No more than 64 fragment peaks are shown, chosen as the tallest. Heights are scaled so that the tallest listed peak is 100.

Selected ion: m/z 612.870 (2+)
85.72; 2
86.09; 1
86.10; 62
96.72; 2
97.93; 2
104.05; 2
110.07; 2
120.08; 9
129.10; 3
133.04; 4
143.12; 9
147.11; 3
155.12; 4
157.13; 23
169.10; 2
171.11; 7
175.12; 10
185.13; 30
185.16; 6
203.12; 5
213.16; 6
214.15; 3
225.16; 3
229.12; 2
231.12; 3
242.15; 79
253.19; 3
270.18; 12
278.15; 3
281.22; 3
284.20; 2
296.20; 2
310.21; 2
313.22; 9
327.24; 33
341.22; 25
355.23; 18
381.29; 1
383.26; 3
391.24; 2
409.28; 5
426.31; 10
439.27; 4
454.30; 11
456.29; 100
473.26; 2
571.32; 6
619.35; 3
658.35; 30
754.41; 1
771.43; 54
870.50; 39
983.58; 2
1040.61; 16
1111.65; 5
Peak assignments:
mz,ion
456.29,y(4)
242.15,b(3)
86.10,L/I immonium
771.43,y(7)
870.50,y(8)
327.24,a(4)
185.13,b(2)
658.35,y(6)
341.22,int(AGLV)
157.13,a(2)
355.23,b(4)
1040.61,y(10)
270.18,int(GLV)
454.30,b(5)
175.12,y(1)
426.31,a(5)
143.12,int(GL-CO)
171.11,int(GL)
213.16,int(LV)
185.16,int(LV-CO)
571.32,y(5)
1111.65,y(11)
439.27,y(4)-NH3
214.15,a(3)
383.26,int(GLVL)
983.58,y(9)
169.10,int(PA)
754.41,y(7)-NH3
Matches:
  IAGLVLSDPALR, confident, 99%
Modified residues: none
Chemical formula: C55H97N15O16
Calculated mass: 1223.7238 Da
Protein match: Aspartate aminotransferase (NEMVEDRAFT_v1g86861, A7RMR5)
Protein positions: 301-312
Organism: Nematostella vectensis
Observed mass: 1223.725 Da
Order not shown by the fragments: P9-L11

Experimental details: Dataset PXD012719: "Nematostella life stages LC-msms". Sample from Nematostella vectensis. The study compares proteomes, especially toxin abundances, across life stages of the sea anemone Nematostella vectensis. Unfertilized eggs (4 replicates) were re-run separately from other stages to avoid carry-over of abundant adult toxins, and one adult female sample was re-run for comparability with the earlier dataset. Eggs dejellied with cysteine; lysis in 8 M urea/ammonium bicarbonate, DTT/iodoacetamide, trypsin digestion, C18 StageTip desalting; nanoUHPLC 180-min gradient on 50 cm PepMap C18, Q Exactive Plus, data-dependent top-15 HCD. Proteolysis: trypsin. Ion dissociation was performed by HCD.